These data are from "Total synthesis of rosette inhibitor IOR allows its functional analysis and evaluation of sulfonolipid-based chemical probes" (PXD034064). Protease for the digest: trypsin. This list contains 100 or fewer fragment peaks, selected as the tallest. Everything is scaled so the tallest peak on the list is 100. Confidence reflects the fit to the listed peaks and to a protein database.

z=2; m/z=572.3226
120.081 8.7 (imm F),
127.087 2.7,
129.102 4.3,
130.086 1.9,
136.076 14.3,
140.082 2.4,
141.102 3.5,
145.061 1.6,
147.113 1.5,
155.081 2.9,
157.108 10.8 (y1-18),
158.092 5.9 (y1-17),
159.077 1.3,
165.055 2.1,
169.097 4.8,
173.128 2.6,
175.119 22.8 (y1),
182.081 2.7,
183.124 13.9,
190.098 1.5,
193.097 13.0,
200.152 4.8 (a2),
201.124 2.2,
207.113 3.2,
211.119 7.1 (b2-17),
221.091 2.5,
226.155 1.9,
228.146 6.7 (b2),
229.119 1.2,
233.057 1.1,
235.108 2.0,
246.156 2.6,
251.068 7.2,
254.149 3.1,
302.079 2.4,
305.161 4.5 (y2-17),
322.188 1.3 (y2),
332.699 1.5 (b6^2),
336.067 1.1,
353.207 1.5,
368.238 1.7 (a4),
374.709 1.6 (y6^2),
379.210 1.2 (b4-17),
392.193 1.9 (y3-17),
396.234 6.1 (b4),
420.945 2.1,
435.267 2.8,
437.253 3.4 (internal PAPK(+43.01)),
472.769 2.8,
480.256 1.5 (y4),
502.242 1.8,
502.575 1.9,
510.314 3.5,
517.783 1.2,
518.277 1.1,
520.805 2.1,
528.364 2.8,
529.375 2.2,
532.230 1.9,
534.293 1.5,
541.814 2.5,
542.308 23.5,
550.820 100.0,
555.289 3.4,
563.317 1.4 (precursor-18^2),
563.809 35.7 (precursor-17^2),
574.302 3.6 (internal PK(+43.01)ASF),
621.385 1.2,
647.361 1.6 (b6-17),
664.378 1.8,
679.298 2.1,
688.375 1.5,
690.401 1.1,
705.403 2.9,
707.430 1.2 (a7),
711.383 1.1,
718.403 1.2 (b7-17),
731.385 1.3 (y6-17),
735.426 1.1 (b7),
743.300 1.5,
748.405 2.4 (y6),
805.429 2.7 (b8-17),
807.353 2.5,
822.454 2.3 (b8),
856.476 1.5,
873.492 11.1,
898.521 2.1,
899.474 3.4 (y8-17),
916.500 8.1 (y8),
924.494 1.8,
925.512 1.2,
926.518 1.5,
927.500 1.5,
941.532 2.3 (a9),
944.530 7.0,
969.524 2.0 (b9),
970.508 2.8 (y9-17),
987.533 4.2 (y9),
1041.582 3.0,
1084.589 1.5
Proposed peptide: RAPAPK(+43.01)ASFR
Conf.: 0.90
Runners-up: none found
Modified residues: carbamylation on K6; Theoretical neutral mass: 1142.6309 Da; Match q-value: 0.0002; Protein match: Adrenodoxin reductase (PTSG_00696, F2TX79); Location: 203-212; Residues whose order the peaks leave open: P3-A4, P5-K6